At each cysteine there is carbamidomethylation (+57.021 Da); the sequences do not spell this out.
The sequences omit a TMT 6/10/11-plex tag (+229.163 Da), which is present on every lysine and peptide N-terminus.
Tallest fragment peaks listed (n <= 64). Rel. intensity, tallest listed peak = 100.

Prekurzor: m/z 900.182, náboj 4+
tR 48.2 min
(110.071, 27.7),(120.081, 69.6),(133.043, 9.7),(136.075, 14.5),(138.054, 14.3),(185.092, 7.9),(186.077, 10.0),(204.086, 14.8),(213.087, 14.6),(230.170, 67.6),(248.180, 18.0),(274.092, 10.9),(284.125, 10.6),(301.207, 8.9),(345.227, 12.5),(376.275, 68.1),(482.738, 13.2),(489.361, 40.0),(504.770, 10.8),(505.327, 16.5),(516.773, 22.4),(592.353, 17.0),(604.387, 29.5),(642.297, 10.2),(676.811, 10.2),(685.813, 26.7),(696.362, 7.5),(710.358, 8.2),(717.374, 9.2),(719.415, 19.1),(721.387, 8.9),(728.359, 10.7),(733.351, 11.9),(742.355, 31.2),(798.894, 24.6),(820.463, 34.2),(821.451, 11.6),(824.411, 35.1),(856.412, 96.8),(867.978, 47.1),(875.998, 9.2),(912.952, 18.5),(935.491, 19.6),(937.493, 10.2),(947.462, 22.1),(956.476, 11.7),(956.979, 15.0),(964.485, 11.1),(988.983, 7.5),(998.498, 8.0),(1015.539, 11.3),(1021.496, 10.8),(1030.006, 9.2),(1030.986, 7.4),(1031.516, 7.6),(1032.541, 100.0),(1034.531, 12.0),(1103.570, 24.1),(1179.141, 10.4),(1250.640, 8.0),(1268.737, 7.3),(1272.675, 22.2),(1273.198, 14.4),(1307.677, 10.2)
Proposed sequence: YRGDQDATM[Oxidation]SILDISM[Oxidation]MTGFAPDTDDLK
Confidence in the match: 0.50
Also possible: YRGDQDATM[Oxidation]SILDISMM[Oxidation]TGFAPDTDDLK (0.50)
Protein: Complement C3 (C3, P01024)
Location: 1392-1419
Taxon: Homo sapiens
Neutral mass: 3596.699 Da
Assignments (top candidate): 120.081 = F immonium | 136.075 = Y immonium | 185.092 = int(PD-CO) | 213.087 = int(PD) | 230.170 = intact tag | 284.125 = int(APD) | 376.275 = y1+ | 482.738 = b6++ | 489.361 = y2+ | 516.773 = y7++ | 604.387 = y3+ | 642.297 = b9++ | 676.811 = b10-H2O++ | 685.813 = b10++ | 719.415 = y4+ | 721.387 = b4+ | 733.351 = b11-H2O++ | 742.355 = b11++ | 798.894 = b12++ | 820.463 = y5+ | 856.412 = b13++ | 912.952 = b14++ | 935.491 = y6+ | 947.462 = b15-H2O++ | 956.476 = b15++ | 956.979 = b15++ 13C | 1032.541 = y7+ | 1103.570 = y8+ | 1250.640 = y9+ | 1307.677 = y10+

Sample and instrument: Taxonomy: Homo sapiens. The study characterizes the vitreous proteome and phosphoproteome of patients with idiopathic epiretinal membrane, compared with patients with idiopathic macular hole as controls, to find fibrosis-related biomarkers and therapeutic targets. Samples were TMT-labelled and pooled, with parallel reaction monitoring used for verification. Conditions of this sample: material: vitreous humor. The protein sample was treated with trypsin for digestion. Fragmentation was carried out by HCD, with Orbitrap Exploris 480 as the instrument.